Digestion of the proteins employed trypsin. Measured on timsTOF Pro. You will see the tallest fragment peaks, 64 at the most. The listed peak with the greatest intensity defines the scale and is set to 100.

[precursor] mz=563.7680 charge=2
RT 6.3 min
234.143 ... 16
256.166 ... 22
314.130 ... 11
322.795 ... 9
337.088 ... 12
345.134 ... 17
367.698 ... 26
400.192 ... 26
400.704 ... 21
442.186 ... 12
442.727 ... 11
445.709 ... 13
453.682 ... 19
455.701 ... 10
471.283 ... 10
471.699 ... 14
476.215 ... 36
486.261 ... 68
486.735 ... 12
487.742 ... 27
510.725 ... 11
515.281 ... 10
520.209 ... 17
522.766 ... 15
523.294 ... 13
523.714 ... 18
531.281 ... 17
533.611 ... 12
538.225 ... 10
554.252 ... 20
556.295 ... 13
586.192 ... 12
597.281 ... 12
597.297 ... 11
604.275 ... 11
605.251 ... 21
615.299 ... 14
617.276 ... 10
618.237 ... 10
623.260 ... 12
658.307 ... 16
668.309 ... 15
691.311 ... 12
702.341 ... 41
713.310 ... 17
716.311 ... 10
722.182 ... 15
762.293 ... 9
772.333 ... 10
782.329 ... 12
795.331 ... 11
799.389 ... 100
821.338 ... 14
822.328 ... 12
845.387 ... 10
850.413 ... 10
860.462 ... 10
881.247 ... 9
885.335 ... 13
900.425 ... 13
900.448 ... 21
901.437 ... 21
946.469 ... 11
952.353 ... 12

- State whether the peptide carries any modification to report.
  No, there is none to report.

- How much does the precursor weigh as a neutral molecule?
  1125.521 Da, found by subtracting 1.00728 from the m/z and multiplying the difference by 2.

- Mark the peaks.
  486.26 y5
615.30 y6 +E
702.34 y7 +S
799.39 y8 +P
400.19 y8++
900.45 y9 +T
597.30 y6-H2O
623.26 b6-H2O
314.13 int PSE

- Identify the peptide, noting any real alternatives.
  EPTPSEQGGPK [confident]

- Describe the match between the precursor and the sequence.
  The calculated value is m/z 563.7724, and the resulting error is -7.8 ppm.

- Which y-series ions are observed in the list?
  y5, y6, y7, y8 and y9.

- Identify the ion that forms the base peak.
  The ion observed at m/z 799.389 is y8. It represents the last 8 residues (PSEQGGPK), charge 1+.